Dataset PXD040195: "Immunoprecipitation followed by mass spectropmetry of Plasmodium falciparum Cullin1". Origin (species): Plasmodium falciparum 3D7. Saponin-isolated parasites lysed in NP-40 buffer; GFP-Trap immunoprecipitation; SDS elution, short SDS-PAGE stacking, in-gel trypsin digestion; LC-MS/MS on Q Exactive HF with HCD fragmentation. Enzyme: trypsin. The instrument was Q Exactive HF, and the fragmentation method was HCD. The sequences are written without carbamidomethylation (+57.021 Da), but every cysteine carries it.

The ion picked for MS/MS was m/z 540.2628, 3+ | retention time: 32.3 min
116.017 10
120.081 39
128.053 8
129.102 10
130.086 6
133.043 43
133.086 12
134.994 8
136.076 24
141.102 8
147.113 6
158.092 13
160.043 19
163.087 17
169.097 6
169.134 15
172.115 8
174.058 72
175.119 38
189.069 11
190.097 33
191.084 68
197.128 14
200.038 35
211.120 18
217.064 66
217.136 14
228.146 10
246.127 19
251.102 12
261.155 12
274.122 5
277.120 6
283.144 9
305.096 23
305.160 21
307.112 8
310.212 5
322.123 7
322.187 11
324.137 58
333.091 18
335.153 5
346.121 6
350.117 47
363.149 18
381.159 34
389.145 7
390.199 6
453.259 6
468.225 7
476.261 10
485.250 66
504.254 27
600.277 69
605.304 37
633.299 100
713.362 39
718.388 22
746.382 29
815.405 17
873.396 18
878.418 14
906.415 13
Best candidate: ARFEELCIDYFR (firm, 99%)
Modified residues: only the fixed ones
Theoretical neutral mass: 1617.7610 Da
Precursor error: +3.5 ppm
Cleavages seen: 9 of 11
Taxon: Plasmodium falciparum
Measured neutral mass: 1617.767 Da
Stretches of unproven order: A1-R2, F3-E4
Fragment matches:
116.017 10 n/a
120.081 39 F immonium
128.053 8 n/a
129.102 10 n/a
130.086 6 n/a
133.043 43 C(cam) immonium
133.086 12 n/a
134.994 8 n/a
136.076 24 Y immonium
141.102 8 n/a
147.113 6 n/a
158.092 13 y(1)-NH3
160.043 19 n/a
163.087 17 n/a
169.097 6 n/a
169.134 15 n/a
172.115 8 n/a
174.058 72 n/a
175.119 38 y(1)
189.069 11 n/a
190.097 33 n/a
191.084 68 n/a
197.128 14 n/a
200.038 35 n/a
211.120 18 b(2)-NH3
217.064 66 n/a
217.136 14 n/a
228.146 10 b(2)
246.127 19 n/a
251.102 12 n/a
261.155 12 n/a
274.122 5 n/a
277.120 6 n/a
283.144 9 n/a
305.096 23 n/a
305.160 21 y(2)-NH3
307.112 8 n/a
310.212 5 n/a
322.123 7 n/a
322.187 11 y(2)
324.137 58 n/a
333.091 18 n/a
335.153 5 n/a
346.121 6 n/a
350.117 47 n/a
363.149 18 n/a
381.159 34 n/a
389.145 7 n/a
390.199 6 n/a
453.259 6 n/a
468.225 7 y(3)-NH3
476.261 10 a(4)
485.250 66 y(3)
504.254 27 b(4)
600.277 69 y(4)
605.304 37 a(5)
633.299 100 b(5)
713.362 39 y(5)
718.388 22 a(6)
746.382 29 b(6)
815.405 17 n/a
873.396 18 y(6)
878.418 14 a(7)
906.415 13 b(7)